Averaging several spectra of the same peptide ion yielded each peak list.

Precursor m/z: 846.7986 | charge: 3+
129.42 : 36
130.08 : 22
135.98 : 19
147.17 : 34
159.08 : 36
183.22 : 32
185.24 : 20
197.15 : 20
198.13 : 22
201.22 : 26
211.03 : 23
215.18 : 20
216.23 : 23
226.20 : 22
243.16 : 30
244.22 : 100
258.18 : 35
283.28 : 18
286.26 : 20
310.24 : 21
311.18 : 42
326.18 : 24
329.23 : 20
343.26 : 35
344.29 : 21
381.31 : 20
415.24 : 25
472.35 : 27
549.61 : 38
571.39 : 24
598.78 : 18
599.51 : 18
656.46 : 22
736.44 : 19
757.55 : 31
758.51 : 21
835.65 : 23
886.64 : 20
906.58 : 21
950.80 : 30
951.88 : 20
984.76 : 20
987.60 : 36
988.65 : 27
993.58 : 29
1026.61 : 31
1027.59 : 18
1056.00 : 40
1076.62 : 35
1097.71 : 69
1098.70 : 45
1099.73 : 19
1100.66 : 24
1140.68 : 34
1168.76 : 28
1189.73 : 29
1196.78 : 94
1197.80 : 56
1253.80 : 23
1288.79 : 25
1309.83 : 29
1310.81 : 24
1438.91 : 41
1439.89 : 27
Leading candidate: SGIIALDRAEAVIEITEWVEVPK 98%
PTMs: none
Molecular formula: C115H188N28O36
Calculated mass: 2537.3741 Da
Backbone bonds with an ion: 14 of 22
Residues whose order the peaks leave open: S1-I3, I4-E10
Fragment annotation: 147.17 = y1, 159.08 = imm(W), 226.20 = y2-H2O, 244.22 = y2, 258.18 = b3, 286.26 = y5²⁺, 326.18 = y3-NH3, 343.26 = y3, 472.35 = y4, 549.61 = b11²⁺, 571.39 = y5, 598.78 = b12²⁺, 757.55 = y6, 886.64 = y7, 984.76 = b18²⁺, 987.60 = y8, 988.65 = y8 iso1, 1026.61 = b10, 1027.59 = b10 iso1, 1097.71 = b11, 1100.66 = y9, 1196.78 = b12 or b22²⁺, 1309.83 = b13, 1310.81 = b13 iso1, 1438.91 = b14, 1439.89 = b14 iso1

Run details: In terms of species, the sample is from Zea mays. For these spectra the fragmentation method was HCD. Fragment masses are of low resolution, good to about 0.5 m/z.